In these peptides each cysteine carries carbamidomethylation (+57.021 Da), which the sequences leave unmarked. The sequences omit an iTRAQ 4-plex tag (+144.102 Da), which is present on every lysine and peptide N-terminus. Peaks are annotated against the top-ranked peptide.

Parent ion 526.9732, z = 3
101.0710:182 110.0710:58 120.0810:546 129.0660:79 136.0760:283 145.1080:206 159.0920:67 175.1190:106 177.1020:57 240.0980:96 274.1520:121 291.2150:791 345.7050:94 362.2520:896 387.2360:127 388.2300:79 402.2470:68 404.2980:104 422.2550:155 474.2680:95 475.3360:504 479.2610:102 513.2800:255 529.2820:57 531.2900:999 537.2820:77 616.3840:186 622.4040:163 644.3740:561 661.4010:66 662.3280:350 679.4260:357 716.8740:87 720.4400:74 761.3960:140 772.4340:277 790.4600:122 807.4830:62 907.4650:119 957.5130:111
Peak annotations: b4 (531.2900), y2 (362.2520), y1 (291.2150), b5 (644.3740), immonium F (120.0810), y3 (475.3360), y5 (679.4260), b6 (772.4340), b4-H2O (513.2800), cleaved tag (145.1080), immonium Q (101.0710), y4 (622.4040), b2 (387.2360), y6-NH3 (790.4600), b1 (274.1520), b8 (957.5130), b3 (474.2680), y6 (807.4830)
Match: ELSGIQQGFLAK
Assignment confidence: almost certain
Not ruled out: n/a
Chemical formula: C66[13C]6H119N17[15N]2O20
Calculated mass: 1577.9021 Da
Precursor mass error: -2.7 ppm
Explained intensity: 72%
Bond coverage: 11 of 11
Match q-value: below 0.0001
Source protein: BAG family molecular chaperone regulator 1 (Bag1, Q60739)
Protein positions: 263-274
Organism: Mus musculus
Observed mass: 1577.898 Da
Order not shown by the fragments: none

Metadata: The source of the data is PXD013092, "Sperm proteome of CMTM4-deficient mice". The sample was prepared from Mus musculus. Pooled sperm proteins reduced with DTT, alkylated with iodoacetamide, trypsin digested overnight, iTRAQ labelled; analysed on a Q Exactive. The proteins had been digested by trypsin. Analysis was carried out on Q Exactive.